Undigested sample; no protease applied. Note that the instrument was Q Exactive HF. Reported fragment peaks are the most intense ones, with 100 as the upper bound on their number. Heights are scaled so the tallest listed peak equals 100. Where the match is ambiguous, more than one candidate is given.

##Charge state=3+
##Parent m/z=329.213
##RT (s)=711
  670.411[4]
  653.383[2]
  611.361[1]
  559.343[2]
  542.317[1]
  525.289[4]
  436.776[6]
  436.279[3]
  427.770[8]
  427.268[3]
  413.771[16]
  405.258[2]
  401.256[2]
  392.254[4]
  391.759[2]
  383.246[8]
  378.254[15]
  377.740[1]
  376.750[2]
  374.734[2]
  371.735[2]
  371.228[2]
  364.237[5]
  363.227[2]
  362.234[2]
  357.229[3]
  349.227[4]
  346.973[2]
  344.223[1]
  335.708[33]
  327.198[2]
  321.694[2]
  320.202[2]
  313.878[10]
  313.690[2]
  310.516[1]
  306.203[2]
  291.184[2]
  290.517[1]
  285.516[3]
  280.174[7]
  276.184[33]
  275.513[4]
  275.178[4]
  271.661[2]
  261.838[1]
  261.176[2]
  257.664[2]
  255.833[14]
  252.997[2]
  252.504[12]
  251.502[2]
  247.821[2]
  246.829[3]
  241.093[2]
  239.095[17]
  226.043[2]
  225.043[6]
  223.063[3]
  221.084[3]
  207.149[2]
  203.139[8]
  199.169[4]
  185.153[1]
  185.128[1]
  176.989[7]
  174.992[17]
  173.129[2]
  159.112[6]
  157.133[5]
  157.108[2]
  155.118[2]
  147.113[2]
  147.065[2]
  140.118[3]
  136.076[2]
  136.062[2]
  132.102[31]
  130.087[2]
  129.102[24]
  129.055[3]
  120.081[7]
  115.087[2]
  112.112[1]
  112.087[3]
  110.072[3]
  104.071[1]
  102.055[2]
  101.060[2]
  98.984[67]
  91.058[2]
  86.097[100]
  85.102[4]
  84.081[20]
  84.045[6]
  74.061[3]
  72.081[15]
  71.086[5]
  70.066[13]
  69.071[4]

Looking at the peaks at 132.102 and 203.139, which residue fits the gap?
The peaks are 71.037 apart, matching alanine (A) with residue mass 71.037.

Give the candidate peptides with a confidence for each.
1) RRSAAKIAL (fairly confident)

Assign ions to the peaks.
132.10 -> y1; 203.14 -> y2; 157.11 -> b2(2+); 542.32 -> b5; 271.66 -> b5(2+); 670.41 -> b6; 335.71 -> b6(2+); 392.25 -> b7(2+); 427.77 -> b8(2+); 185.13 -> y2-H2O; 525.29 -> b5-NH3; 653.38 -> b6-NH3; 327.20 -> b6-NH3(2+); 383.25 -> b7-H2O(2+); 84.08 -> immonium K-NH3; 86.10 -> immonium L/I; 112.09 -> immonium R-NH3

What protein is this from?
LIX1-like protein (LIX1L, Q8IVB5), residues 161 to 169.

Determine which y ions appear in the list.
y1 and y2.

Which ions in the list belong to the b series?
b2, b5, b6, b7 and b8.

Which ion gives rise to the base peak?
Identity of m/z 86.097: immonium L/I - the immonium ion of leucine or isoleucine.